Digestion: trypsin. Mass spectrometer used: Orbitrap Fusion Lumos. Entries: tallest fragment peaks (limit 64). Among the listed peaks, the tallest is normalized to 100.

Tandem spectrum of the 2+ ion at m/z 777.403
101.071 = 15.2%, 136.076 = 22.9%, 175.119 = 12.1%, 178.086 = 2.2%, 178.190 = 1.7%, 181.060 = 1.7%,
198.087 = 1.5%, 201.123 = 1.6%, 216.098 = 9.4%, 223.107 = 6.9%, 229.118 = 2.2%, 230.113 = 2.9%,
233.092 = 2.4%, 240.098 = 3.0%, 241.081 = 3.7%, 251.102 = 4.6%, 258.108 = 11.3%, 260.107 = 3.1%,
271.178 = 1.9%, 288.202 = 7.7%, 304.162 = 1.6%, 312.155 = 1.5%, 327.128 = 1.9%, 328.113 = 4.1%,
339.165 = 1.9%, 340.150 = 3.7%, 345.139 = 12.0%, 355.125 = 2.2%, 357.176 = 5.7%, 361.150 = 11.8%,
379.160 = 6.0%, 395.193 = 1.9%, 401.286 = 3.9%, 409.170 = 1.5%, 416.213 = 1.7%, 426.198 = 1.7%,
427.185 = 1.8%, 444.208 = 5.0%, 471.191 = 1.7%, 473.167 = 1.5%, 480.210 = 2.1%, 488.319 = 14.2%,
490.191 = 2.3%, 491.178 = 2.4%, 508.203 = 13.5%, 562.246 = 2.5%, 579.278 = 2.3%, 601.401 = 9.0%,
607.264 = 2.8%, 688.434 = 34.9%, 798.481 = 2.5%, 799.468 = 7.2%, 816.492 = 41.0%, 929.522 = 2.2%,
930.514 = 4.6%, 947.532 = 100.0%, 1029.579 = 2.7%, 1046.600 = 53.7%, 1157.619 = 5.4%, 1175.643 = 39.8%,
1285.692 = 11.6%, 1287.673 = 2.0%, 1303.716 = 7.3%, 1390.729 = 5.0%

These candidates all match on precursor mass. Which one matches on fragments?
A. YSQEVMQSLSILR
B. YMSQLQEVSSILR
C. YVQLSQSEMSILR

Chosen: A (YSQEVMQSLSILR). Matched b and y fragment ions: 14 for A, 5 for B and 5 for C.

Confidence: 99%
Labelled peaks:
mz,ion
101.071,immonium Q
136.076,immonium Y
175.119,y1
198.087,int SQ-H2O
201.123,int SL
216.098,int SQ
223.107,a2
229.118,int EV
230.113,int QE-CO
233.092,b2-H2O
240.098,int QE-H2O
251.102,b2
258.108,int QE
260.107,int MQ
271.178,y2-NH3
288.202,y2
327.128,int SQE-H2O
339.165,int QEV-H2O
345.139,int SQE
357.176,int QEV
361.150,b3-H2O
379.160,b3
401.286,y3
416.213,int QSLS
444.208,int SQEV
480.210,a4
488.319,y4
490.191,b4-H2O
491.178,b4-NH3
508.203,b4
601.401,y5
688.434,y6
798.481,y7-H2O
799.468,y7-NH3
816.492,y7
929.522,y8-H2O
930.514,y8-NH3
947.532,y8
1029.579,y9-NH3
1046.600,y9
1175.643,y10
1285.692,y11-H2O
1390.729,y12